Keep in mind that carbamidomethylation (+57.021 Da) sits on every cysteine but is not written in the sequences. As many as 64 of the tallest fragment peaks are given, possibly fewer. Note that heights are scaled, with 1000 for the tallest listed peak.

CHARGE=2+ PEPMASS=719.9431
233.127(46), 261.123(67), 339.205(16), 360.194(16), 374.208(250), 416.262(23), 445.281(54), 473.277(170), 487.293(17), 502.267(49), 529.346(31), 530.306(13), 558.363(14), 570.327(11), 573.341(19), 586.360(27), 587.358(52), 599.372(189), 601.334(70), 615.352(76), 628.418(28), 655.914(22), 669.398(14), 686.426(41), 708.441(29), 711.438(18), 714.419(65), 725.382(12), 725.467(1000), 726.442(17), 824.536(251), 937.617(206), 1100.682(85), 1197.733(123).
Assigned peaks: 233.127 PY-CO internal | 261.123 PY internal | 339.205 b4 | 374.208 LPY internal | 416.262 y3 | 473.277 PYLV internal | 487.293 LPYL internal | 502.267 b5 | 529.346 y4 | 570.327 PYLVP internal | 587.358 a6 | 599.372 y10++ | 615.352 b6 | 628.418 y5 | 655.914 y11++ | 669.398 PYLVPV internal | 686.426 a7 | 708.441 y6-NH3 | 714.419 b7 | 725.467 y6 | 824.536 y7 | 937.617 y8 | 1100.682 y9 | 1197.733 y10
Top hit: GALPYLVPVLLQR
Assignment confidence: 99%
Calculated monoisotopic mass: 1437.8708 Da; Precursor mass error: +0.6 ppm; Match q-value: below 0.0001; Residues whose order the peaks leave open: G1-A2, L11-R13

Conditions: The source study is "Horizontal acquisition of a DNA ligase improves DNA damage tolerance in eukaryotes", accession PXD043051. Origin (species): Adineta vaga. Sample details: material: whole animal soluble protein extract. The digestion used trypsin. Spectra were acquired on timsTOF Pro.